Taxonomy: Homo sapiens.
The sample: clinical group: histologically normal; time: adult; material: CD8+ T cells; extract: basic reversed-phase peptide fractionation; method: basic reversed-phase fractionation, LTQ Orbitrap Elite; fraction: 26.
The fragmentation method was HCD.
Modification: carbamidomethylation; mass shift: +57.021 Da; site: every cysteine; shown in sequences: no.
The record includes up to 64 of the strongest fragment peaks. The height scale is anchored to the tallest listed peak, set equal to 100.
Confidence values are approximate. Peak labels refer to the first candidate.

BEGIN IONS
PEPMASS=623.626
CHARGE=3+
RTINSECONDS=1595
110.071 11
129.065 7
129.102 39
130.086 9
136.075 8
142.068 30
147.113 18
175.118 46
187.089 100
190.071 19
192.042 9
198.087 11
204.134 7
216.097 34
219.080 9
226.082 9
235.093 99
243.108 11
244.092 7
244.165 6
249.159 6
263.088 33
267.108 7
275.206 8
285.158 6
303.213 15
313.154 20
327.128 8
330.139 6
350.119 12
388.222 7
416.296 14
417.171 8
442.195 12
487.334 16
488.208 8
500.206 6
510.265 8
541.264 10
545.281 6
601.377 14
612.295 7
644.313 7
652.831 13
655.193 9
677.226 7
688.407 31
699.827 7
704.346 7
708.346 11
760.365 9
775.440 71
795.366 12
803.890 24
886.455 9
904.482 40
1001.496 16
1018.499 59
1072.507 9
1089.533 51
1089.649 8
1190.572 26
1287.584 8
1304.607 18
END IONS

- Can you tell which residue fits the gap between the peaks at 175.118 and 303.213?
  The difference is 128.095, which corresponds to lysine (K), residue mass 128.095.

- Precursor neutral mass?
  That works out to 1867.856 Da: (m/z − 1.00728) × 3.

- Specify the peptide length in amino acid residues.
  It has 17 residues.

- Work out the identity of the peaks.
  175.118 (y1 +R) | 303.213 (y2 +K) | 416.296 (y3 +L) | 487.334 (y4 +A) | 601.377 (y5 +N) | 688.407 (y6 +S) | 775.440 (y7 +S) | 388.222 (y7²⁺) | 904.482 (y8 +E) | 545.281 (y10²⁺ +AN) | 652.831 (y12²⁺ +NT) | 803.890 (y15²⁺ +SSQ) | 263.088 (b2 +MM) | 350.119 (b3 +S) | 1001.496 (y9-NH3) | 644.313 (y12-NH3²⁺) | 708.346 (y13-NH3²⁺) | 235.093 (a2) | 198.087 (internal-SQ-H2O) | 216.097 (internal-SQ) | 219.080 (internal-MS) | 226.082 (internal-NE-H2O) | 243.108 (internal-QN) | 244.092 (internal-NE) | 330.139 (internal-SQN) | 417.171 (internal-SSQN)

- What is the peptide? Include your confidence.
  {"MMSSQNTANESSNALKR": "99%"}

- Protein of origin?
  Transcription initiation factor TFIID subunit 9 (TAF9, Q16594), residues 230 to 246.

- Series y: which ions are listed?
  y1, y2, y3, y4, y5, y6, y7, y8, y10, y12 and y15.

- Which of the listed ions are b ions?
  b2 and b3.

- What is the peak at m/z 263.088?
  The signal at m/z 263.088 is annotated b2: the first 2 residues (MM), charge 1+.